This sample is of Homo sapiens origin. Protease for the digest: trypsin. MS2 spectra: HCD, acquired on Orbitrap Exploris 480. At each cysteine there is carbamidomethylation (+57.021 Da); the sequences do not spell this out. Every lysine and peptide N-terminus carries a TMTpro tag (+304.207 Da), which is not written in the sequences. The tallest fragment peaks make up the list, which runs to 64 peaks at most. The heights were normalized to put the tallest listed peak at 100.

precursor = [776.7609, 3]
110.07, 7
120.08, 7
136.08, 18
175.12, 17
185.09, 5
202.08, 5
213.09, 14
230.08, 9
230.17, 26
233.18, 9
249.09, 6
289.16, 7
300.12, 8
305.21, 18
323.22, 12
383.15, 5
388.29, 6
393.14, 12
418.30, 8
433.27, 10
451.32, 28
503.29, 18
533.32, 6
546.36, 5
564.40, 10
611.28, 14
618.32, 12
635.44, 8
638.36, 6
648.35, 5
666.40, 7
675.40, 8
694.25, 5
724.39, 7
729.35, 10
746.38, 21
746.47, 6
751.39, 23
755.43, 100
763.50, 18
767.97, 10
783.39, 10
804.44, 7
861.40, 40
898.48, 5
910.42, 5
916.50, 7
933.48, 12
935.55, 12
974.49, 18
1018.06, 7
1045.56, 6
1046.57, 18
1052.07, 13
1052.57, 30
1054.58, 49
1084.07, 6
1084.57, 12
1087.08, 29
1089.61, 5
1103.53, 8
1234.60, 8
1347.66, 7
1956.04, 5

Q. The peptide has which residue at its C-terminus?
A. Lysine [K].

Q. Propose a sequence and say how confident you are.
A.
1) QLEEELRTM(+15.99)DQALK, secure, 99%

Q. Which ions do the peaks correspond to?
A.
cleaved tag 305.21
b1 433.27
y1 451.32
b2 546.36
y2 564.40
y3 635.44
b3 675.40
y4-NH3 746.47
precursor-CH4SO³⁺ 755.43
y4 763.50
b10²⁺ 783.39
b4 804.44
b5 933.48
b6 1046.57

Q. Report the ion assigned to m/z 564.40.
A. Assignment for m/z 564.40: y2, i.e. the last 2 residues (LK), charge 1+.

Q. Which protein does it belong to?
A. Isoform 2 of Tropomyosin beta chain (TPM2, P07951-2), residues 192 to 205 (other genes whose proteins hold it: 1).

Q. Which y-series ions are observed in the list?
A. y1, y2, y3 and y4.